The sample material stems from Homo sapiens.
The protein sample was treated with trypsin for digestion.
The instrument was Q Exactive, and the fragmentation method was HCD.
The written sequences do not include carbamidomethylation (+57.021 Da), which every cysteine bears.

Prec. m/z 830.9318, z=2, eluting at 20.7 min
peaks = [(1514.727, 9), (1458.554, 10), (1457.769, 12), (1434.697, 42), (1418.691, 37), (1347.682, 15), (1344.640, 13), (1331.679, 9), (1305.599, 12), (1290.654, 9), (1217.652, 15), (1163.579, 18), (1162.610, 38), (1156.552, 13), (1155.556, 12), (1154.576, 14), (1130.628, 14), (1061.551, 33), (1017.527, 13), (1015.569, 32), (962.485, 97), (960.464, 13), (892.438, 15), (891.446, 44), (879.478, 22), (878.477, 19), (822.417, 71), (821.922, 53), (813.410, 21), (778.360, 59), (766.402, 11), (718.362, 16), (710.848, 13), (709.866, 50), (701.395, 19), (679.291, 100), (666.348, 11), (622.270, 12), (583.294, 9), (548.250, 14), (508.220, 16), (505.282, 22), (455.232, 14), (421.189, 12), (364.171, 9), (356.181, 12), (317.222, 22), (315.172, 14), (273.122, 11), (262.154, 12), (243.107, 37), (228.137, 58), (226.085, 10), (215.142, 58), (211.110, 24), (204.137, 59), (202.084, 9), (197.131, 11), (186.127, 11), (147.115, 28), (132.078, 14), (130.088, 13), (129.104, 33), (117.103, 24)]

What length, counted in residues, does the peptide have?
It has 16 residues.

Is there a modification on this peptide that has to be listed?
No, none.

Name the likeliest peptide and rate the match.
EISNSDGTRPVGMLGK
Conf.: 0.99

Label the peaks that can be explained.
* 129.104 = y1-H2O
* 130.088 = y1-NH3
* 147.115 = y1
* 204.137 = y2
* 215.142 = a2
* 317.222 = y3
* 505.282 = y5
* 666.348 = y13^2
* 701.395 = y7
* 709.866 = y14^2
* 766.402 = y15^2
* 821.922 = prec-H2O^2
* 822.417 = prec-NH3^2
* 1015.569 = y10
* 1156.552 = b11
* 1217.652 = y12
* 1331.679 = y13
* 1344.640 = b13
* 1418.691 = y14
* 1514.727 = b15

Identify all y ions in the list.
y1, y2, y3, y5, y7, y10, y12, y13, y14 and y15.